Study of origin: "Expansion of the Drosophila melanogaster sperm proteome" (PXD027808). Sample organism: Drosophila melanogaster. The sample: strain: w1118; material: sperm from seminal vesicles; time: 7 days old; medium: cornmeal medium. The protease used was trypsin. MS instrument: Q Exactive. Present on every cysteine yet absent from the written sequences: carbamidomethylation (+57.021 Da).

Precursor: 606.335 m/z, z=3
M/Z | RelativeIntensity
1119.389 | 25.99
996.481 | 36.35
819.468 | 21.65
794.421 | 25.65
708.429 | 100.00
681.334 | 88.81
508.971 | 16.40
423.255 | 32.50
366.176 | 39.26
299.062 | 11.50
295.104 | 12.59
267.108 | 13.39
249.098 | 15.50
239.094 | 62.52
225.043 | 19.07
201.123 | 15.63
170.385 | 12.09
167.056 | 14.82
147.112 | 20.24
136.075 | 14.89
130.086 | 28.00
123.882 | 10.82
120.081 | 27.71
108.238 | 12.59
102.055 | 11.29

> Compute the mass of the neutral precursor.
With 1.00728 as the proton mass, (m/z − 1.00728) × 3 = 1815.983 Da.

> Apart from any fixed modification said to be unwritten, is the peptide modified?
None to report.

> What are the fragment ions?
708.43 → y6
681.33 → b6
366.18 → b3
996.48 → b9
423.26 → y3
130.09 → y1-NH3
794.42 → b7
147.11 → y1
201.12 → internal LS
249.10 → b2-H2O
136.08 → immonium Y
267.11 → b2
102.06 → a1

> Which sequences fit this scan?
EHVLMALSDITAIYIK [confident]